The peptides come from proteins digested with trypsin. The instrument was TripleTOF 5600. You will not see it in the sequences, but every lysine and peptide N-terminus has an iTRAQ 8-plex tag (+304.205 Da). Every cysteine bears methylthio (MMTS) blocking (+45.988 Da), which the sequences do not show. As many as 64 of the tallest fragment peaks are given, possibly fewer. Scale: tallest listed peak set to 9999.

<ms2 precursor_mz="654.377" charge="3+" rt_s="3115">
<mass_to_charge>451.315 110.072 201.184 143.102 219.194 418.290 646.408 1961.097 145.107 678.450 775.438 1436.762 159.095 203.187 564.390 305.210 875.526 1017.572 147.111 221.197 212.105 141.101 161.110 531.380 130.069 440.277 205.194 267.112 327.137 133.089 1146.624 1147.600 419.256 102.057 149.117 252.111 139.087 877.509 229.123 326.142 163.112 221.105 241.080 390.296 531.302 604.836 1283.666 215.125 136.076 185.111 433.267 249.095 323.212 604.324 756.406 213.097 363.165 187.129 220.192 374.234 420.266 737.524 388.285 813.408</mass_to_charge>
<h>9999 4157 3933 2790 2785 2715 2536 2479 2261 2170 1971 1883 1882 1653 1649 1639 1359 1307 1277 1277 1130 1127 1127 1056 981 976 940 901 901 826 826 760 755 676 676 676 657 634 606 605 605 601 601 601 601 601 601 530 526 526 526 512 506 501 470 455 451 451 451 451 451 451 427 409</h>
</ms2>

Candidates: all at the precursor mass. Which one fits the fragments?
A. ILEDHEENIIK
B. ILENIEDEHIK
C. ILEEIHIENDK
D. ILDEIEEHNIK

It is D, ILDEIEEHNIK. Count of matched b and y ions: 4 for A, 3 for B, 3 for C and 9 for D.

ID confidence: high, 99%
Fragment annotation:
451.315	y1
110.072	Imm-H
418.290	b1
646.408	b3
1961.097	precursor
678.450	y3
775.438	b4
305.210	whole tag
1017.572	b6
531.380	b2
1146.624	b7
390.296	a1
1283.666	b8